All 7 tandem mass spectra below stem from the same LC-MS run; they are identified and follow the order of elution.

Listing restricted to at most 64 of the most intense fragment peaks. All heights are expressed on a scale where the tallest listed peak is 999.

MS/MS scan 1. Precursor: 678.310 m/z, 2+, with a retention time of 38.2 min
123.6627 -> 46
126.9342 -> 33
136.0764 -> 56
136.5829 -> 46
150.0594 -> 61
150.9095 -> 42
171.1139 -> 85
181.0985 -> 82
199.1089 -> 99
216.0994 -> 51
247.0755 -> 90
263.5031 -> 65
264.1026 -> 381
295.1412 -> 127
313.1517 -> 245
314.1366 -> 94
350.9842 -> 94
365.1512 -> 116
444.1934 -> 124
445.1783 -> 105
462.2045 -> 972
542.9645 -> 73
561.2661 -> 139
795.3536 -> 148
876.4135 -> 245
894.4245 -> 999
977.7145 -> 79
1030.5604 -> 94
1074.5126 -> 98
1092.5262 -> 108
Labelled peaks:
mz,ion
150.0594,y1
171.1139,internal PT-CO
181.0985,internal PT-H2O
199.1089,internal PT
216.0994,internal TN
247.0755,y2-NH3
264.1026,y2
313.1517,b3-H2O
314.1366,b3-NH3
365.1512,y3
444.1934,y4-H2O
445.1783,y4-NH3
462.2045,y4
795.3536,b7
876.4135,b8-H2O
894.4245,b8
1074.5126,b10-H2O
1092.5262,b10
Best match: KDSETSFVPTNM
Probability: 90%
Close rivals: n/a

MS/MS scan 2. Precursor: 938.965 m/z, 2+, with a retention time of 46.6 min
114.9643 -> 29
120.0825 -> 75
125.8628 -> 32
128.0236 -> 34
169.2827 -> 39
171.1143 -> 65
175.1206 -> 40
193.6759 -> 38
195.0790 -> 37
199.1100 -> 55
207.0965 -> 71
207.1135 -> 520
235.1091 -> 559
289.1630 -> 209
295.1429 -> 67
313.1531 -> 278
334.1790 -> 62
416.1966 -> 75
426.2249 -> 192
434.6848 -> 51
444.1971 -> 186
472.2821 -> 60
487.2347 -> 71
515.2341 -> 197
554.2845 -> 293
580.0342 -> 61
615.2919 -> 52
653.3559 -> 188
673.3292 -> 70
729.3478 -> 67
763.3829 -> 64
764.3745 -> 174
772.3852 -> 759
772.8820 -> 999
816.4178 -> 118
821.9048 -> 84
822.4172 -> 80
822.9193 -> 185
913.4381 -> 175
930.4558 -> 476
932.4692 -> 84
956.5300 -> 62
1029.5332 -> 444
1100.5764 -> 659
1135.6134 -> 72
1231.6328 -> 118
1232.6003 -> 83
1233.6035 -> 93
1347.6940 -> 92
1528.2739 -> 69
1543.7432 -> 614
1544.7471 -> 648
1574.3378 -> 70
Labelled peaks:
mz,ion
120.0825,imm F
171.1143,internal AV
175.1206,y1
199.1100,internal PT
207.1135,a2
235.1091,b2
289.1630,y2
295.1429,internal PTN-H2O
313.1531,internal PTN
334.1790,b3
416.1966,internal NMAV
426.2249,y3
444.1971,internal PTNM
515.2341,internal PTNMA
554.2845,y4
653.3559,y5
673.3292,y11++
763.3829,y13-H2O++
772.3852,y13++
772.8820,y13++ isotope
816.4178,y6
821.9048,y14++
913.4381,y7-NH3
930.4558,y7
1029.5332,y8
1100.5764,y9
1543.7432,y13
1544.7471,y13 isotope
Best match: SFVPTNMAVNYVQHNR
Probability: 99%
Close rivals: n/a

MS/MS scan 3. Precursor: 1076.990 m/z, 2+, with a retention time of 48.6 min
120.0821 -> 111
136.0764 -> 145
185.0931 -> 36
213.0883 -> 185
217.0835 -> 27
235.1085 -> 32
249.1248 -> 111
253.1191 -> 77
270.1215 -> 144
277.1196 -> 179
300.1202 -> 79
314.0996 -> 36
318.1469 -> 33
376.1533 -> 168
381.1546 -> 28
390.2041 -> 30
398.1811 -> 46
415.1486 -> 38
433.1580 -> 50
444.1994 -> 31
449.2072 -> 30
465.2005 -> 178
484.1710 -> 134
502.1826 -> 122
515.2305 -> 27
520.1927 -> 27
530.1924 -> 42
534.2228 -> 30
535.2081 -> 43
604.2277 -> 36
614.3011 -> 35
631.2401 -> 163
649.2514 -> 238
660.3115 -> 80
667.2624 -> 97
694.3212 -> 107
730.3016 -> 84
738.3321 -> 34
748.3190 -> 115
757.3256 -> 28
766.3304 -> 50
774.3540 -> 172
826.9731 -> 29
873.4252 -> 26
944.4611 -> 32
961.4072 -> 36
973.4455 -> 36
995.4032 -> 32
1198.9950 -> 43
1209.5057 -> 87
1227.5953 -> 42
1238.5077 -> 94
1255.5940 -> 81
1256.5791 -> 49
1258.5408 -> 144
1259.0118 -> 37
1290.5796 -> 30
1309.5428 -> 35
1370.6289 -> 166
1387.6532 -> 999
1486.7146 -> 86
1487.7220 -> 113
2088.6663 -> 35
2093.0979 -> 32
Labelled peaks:
mz,ion
120.0821,imm F
136.0764,imm Y
217.0835,internal SE
235.1085,internal SF
270.1215,y2
314.0996,b3-H2O
381.1546,y3-NH3
398.1811,y3
415.1486,b4-H2O
433.1580,b4
465.2005,internal ETSF
502.1826,b5-H2O
515.2305,internal PTNMA
520.1927,b5
614.3011,internal PTNMAV
649.2514,b6-H2O
660.3115,y5
667.2624,b6
694.3212,y12++
738.3321,a7
748.3190,b7-H2O
757.3256,y6-NH3
766.3304,b7
774.3540,y6
873.4252,y7
944.4611,y8
1209.5057,b11
1290.5796,y11
1370.6289,y12-NH3
1387.6532,y12
1486.7146,y13
1487.7220,y13 isotope
Best match: DSETSFVPTNMAVNYVQHN
Probability: 99%
Close rivals: n/a

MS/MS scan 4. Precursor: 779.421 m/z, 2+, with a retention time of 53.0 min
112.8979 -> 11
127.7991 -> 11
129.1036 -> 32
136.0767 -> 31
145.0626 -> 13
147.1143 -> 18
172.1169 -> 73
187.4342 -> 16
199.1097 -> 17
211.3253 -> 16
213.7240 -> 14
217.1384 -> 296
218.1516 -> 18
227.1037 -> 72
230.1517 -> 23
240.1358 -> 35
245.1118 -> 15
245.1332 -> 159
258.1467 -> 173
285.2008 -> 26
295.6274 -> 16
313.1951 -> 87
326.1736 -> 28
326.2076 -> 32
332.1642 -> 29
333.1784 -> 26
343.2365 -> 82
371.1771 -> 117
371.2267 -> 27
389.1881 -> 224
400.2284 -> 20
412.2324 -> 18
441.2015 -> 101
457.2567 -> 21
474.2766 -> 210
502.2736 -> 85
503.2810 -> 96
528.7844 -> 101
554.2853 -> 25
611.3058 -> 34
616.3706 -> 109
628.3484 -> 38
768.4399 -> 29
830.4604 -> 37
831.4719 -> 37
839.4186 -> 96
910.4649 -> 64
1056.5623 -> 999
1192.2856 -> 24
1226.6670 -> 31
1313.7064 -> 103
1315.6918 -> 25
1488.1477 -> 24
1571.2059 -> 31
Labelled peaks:
mz,ion
129.1036,y1-H2O
145.0626,internal SG
147.1143,y1
199.1097,internal PE-CO
217.1384,a2
218.1516,y2
227.1037,internal PE
240.1358,internal LSG-H2O
245.1332,b2
258.1467,internal LSG
326.1736,internal PEV
332.1642,b3
333.1784,y3
371.1771,b4-H2O
389.1881,b4
441.2015,internal PEVD
474.2766,a5
502.2736,b5
503.2810,y5
528.7844,y10++
554.2853,internal PEVDL
611.3058,internal PEVDLG
616.3706,y6
830.4604,y8
1056.5623,y10
1226.6670,y12
1313.7064,y13
Best match: MLSGIPEVDLGIDAK
Probability: 99%
Close rivals: n/a

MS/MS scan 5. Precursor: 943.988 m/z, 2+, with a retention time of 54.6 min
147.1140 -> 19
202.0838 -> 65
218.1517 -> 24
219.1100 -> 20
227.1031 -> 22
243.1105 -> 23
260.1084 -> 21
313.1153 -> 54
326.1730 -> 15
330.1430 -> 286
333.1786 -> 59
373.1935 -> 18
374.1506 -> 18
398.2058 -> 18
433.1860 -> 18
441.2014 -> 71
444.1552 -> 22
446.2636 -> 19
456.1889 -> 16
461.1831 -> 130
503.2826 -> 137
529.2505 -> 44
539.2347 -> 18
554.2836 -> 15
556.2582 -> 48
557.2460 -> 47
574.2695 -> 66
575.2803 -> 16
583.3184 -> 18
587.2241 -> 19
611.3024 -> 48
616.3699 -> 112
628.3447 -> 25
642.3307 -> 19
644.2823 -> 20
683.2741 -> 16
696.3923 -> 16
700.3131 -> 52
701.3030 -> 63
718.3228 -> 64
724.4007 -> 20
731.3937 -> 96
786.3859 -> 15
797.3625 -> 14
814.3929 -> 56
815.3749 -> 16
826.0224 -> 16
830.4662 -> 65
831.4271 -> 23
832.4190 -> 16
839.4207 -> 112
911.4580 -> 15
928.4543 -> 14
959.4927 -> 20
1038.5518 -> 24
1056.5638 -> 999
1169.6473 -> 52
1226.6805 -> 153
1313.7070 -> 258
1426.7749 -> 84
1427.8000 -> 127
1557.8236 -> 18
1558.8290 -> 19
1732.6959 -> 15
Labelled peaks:
mz,ion
147.1140,y1
202.0838,b2
218.1517,y2
227.1031,internal PE
243.1105,internal NQ
260.1084,internal QM
313.1153,b3-NH3
326.1730,internal PEV
330.1430,b3
333.1786,y3
373.1935,internal QML
374.1506,internal NQM
433.1860,a4
441.2014,internal PEVD
444.1552,b4-NH3
446.2636,y4
461.1831,b4
503.2826,y5
554.2836,internal PEVDL
556.2582,b5-H2O
557.2460,b5-NH3
574.2695,b5
611.3024,internal PEVDLG
616.3699,y6
644.2823,b6-NH3
700.3131,b7-H2O
701.3030,b7-NH3
718.3228,b7
731.3937,y7
814.3929,b8-NH3
830.4662,y8
928.4543,b9
1038.5518,y10-H2O
1056.5638,y10
1169.6473,y11
1226.6805,y12
1313.7070,y13
1426.7749,y14
1557.8236,y15
1558.8290,y15 isotope
Best match: SNQMLSGIPEVDLGIDAK
Probability: 99%
Close rivals: n/a

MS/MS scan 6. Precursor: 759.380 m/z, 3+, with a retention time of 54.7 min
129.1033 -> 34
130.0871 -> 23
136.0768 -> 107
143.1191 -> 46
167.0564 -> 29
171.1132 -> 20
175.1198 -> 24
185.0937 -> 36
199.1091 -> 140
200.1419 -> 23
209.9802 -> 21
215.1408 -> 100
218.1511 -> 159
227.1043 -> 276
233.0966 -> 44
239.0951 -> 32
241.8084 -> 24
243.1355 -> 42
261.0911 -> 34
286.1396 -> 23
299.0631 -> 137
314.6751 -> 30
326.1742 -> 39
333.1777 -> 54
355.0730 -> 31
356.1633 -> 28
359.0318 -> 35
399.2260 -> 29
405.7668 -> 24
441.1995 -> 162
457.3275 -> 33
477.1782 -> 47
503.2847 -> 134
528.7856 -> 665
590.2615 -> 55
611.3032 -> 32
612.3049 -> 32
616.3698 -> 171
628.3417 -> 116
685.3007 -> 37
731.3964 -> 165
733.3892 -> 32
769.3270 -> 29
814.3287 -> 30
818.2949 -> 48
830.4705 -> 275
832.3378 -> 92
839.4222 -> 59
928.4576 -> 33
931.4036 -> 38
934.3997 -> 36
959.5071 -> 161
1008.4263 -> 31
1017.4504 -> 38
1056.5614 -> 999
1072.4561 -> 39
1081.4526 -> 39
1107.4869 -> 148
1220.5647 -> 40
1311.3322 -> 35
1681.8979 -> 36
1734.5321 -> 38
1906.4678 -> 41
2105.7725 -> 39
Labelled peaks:
mz,ion
129.1033,y1-H2O
130.0871,y1-NH3
143.1191,internal GI-CO
171.1132,internal GI
199.1091,internal PE-CO
200.1419,y2-H2O
218.1511,y2
227.1043,internal PE
233.0966,a2
261.0911,b2
286.1396,internal DLG
326.1742,internal PEV
333.1777,y3
356.1633,b3-H2O
399.2260,internal DLGI
441.1995,internal PEVD
477.1782,internal SNQM[+15.9949]
503.2847,y5
528.7856,y10++
611.3032,internal PEVDLG
616.3698,y6
685.3007,b6-H2O
731.3964,y7
830.4705,y8
832.3378,b7-H2O
959.5071,y9
1056.5614,y10
1107.4869,b10
1220.5647,b11
Best match: EMLSNQM[+15.9949]LSGIPEVDLGIDAK
Probability: 99%
Close rivals: n/a

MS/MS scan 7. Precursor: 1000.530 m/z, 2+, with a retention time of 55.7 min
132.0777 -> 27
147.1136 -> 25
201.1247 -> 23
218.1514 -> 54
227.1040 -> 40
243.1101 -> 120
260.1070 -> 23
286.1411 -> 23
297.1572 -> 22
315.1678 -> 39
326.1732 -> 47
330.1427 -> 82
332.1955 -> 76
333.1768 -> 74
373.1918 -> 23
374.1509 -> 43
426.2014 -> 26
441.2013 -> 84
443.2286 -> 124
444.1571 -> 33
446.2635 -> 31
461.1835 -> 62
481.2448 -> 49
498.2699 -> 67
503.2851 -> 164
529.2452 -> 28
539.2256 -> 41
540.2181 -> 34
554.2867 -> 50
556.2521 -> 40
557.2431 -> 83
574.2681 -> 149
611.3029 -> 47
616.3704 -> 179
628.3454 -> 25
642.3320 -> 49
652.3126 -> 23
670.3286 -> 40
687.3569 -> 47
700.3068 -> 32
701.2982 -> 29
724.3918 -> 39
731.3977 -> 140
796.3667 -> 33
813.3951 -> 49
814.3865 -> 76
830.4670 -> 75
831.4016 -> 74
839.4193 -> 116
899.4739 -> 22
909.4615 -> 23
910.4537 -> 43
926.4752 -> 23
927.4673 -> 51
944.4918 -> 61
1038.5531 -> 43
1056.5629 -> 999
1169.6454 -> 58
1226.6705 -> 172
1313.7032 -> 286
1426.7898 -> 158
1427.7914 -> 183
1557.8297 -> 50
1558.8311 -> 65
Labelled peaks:
mz,ion
147.1136,y1
201.1247,b2
218.1514,y2
227.1040,internal PE
243.1101,internal NQ
260.1070,internal QM
286.1411,internal DLG
297.1572,b3-H2O
315.1678,b3
326.1732,internal PEV
330.1427,internal SNQ
333.1768,y3
373.1918,internal QML
374.1509,internal NQM
426.2014,b4-NH3
441.2013,internal PEVD
443.2286,b4
446.2635,y4
461.1835,internal SNQM
503.2851,y5
554.2867,internal PEVDL
557.2431,b5-NH3
574.2681,b5
611.3029,internal PEVDLG
616.3704,y6
670.3286,b6-NH3
687.3569,b6
731.3977,y7
813.3951,b8-H2O
814.3865,b8-NH3
830.4670,y8
831.4016,b8
926.4752,b9-H2O
927.4673,b9-NH3
944.4918,b9
1038.5531,y10-H2O
1056.5629,y10
1169.6454,y11
1226.6705,y12
1313.7032,y13
1426.7898,y14
1427.7914,y14 isotope
1557.8297,y15
1558.8311,y15 isotope
Best match: LSNQMLSGIPEVDLGIDAK
Probability: 99%
Close rivals: n/a

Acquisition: organism=Homo sapiens. Precursor fragmentation: HCD.